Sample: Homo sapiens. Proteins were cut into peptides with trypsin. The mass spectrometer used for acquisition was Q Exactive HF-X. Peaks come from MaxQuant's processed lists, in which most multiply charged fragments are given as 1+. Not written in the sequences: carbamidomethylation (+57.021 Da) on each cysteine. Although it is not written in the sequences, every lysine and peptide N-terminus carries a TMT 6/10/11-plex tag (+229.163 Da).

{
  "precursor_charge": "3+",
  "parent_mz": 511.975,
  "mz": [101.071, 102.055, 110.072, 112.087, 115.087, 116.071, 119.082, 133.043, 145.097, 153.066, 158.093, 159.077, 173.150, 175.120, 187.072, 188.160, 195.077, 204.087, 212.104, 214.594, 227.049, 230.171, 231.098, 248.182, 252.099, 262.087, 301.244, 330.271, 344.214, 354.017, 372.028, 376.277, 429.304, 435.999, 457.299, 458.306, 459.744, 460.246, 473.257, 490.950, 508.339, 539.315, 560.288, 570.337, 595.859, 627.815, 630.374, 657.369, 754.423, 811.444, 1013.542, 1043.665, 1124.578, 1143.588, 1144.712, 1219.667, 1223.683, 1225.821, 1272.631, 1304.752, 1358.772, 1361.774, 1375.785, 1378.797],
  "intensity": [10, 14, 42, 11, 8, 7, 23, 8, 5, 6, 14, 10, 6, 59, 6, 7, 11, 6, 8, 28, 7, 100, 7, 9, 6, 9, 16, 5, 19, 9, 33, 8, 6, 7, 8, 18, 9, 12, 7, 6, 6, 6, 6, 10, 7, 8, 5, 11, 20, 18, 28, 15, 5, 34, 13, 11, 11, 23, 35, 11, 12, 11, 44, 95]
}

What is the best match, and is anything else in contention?
NITKQTQSR, 99%

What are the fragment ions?
m/z 101.071: imm. Q
m/z 112.087: imm. R-NH3
m/z 158.093: y1-NH3
m/z 175.120: y1
m/z 230.171: whole tag
m/z 344.214: b1
m/z 429.304: a2
m/z 457.299: b2
m/z 458.306: b4^2
m/z 539.315: y7^2
m/z 595.859: y8^2
m/z 1043.665: b5
m/z 1144.712: b6